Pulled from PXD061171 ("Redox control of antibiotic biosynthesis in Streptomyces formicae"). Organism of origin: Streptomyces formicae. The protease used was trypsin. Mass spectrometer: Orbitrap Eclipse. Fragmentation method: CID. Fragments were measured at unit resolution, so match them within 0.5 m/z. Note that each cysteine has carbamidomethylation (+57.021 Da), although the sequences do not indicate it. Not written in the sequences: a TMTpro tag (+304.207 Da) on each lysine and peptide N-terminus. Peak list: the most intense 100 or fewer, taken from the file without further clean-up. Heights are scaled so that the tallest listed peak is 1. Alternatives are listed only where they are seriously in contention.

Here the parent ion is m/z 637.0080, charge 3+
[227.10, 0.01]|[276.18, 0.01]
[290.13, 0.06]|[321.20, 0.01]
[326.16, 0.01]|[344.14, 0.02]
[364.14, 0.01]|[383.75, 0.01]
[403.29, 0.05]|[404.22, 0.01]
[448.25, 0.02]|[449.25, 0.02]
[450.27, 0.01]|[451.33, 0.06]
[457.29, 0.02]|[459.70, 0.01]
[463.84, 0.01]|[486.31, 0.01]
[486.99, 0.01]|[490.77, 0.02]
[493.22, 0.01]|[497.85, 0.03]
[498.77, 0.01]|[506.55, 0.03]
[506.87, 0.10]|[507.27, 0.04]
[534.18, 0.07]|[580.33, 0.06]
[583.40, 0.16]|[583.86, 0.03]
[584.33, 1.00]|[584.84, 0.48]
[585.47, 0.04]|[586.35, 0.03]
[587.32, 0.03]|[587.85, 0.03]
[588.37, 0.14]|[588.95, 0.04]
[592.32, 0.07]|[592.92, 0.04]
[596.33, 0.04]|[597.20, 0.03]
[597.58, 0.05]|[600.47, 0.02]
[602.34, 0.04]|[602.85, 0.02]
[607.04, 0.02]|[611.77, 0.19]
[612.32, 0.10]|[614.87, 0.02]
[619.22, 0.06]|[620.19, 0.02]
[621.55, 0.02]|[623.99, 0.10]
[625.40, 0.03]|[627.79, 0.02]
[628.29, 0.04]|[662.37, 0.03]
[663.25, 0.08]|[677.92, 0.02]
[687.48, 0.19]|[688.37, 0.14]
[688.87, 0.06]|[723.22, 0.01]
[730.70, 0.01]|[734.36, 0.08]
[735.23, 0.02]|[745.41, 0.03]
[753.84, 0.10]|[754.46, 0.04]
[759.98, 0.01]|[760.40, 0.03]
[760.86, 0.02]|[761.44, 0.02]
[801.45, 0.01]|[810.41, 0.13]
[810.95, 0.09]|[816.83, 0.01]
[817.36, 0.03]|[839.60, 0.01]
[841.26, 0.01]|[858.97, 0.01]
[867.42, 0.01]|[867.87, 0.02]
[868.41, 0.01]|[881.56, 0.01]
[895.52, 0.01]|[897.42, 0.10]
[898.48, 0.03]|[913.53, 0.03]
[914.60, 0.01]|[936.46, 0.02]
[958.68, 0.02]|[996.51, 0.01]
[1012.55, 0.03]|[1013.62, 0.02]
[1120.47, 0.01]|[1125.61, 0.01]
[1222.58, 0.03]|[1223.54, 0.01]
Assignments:
* 290.13 = y_2+ +DR
* 403.29 = y_3+ +L
* 534.18 = y_4+ +M
* 663.25 = y_5+ +E
* 734.36 = y_6+ +A
* 897.42 = y_7+ +Y
* 1222.58 = y_10+ +PEV
* 611.77 = y_10++
* 662.37 = y_11++ +T
* 687.48 = b_4+
* 913.53 = b_6+ +PE
* 1012.55 = b_7+ +V
* 506.87 = b_7++
* 588.37 = b_8++ +Y
* 623.99 = b_9++ +A
* 753.84 = b_11++ +EM
* 810.41 = b_12++ +L
* 614.87 = b_9-H2O++
* 404.22 = y_3+ iso1
* 735.23 = y_6+ iso1
* 898.48 = y_7+ iso1
* 914.60 = b_6+ iso1
* 1013.62 = b_7+ iso1
* 1223.54 = y_10+ iso1
Top hit: PIATPEVYAEMLDR (confidence 99%)
PTMs: only the fixed ones | Elemental formula: C79[13C]7H138N18[15N]2O26S | Mass error: +1.8 ppm | Species: Streptomyces formicae | Precursor neutral mass: 1908.002 Da | Order taken from the database: P1-A3, P5-E6, D13-R14